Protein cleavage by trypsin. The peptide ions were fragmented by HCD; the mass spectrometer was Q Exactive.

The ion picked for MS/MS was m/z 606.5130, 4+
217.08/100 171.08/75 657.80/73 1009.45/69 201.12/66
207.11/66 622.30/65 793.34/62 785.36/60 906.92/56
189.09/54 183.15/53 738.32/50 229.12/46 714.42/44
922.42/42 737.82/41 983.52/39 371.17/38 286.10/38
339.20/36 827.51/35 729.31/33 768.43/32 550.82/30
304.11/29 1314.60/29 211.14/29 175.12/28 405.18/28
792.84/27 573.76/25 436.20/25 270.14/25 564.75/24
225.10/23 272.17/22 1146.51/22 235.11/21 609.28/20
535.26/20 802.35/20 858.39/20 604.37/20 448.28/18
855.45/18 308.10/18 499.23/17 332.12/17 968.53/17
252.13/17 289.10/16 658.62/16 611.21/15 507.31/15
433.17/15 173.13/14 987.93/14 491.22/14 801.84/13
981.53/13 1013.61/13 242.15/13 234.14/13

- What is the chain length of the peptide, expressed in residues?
  20 amino acid residues.

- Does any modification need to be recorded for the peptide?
  Affirmative: carbamidomethylation on C5, carbamidomethylation on C9 and carbamidomethylation on C18.

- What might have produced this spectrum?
  TDSFC[Carbamidomethyl]PLQC[Carbamidomethyl]PAHSHYSVC[Carbamidomethyl]TR
Estimated confidence: almost certain

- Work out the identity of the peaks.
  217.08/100[b(2)] 171.08/75[?] 657.80/73[y(11)^2+] 1009.45/69[y(8)] 201.12/66[?]
207.11/66[internal SF-CO] 622.30/65[y(5)] 793.34/62[y(13)-NH3^2+] 785.36/60[y(6)] 906.92/56[y(15)^2+]
189.09/54[a(2)] 183.15/53[internal PL-CO] 738.32/50[y(12)^2+ isotope] 229.12/46[?] 714.42/44[?]
922.42/42[y(7)] 737.82/41[y(12)^2+] 983.52/39[?] 371.17/38[internal C[Carbamidomethyl]PL] 286.10/38[b(3)-H2O]
339.20/36[internal PLQ] 827.51/35[?] 729.31/33[y(12)-NH3^2+] 768.43/32[?] 550.82/30[?]
304.11/29[b(3)] 1314.60/29[y(11)] 211.14/29[internal PL] 175.12/28[y(1)] 405.18/28[?]
792.84/27[y(13)-H2O^2+] 573.76/25[y(9)^2+] 436.20/25[y(3)] 270.14/25[?] 564.75/24[y(9)-H2O^2+]
225.10/23[internal HS] 272.17/22[?] 1146.51/22[y(9)] 235.11/21[internal SF] 609.28/20[y(10)^2+]
535.26/20[y(4)] 802.35/20[y(13)^2+ isotope] 858.39/20[y(14)^2+] 604.37/20[?] 448.28/18[?]
855.45/18[?] 308.10/18[internal FC[Carbamidomethyl]] 499.23/17[internal C[Carbamidomethyl]PLQ] 332.12/17[?] 968.53/17[?]
252.13/17[?] 289.10/16[internal QC[Carbamidomethyl]] 658.62/16[?] 611.21/15[b(5)] 507.31/15[?]
433.17/15[b(4)-H2O] 173.13/14[?] 987.93/14[?] 491.22/14[?] 801.84/13[y(13)^2+]
981.53/13[?] 1013.61/13[?] 242.15/13[internal LQ] 234.14/13[?]

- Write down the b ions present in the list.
  b2, b3 and b5.

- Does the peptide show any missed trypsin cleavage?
  Count: 0.

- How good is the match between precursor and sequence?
  We calculate m/z 606.5136, so the error is -1.0 ppm.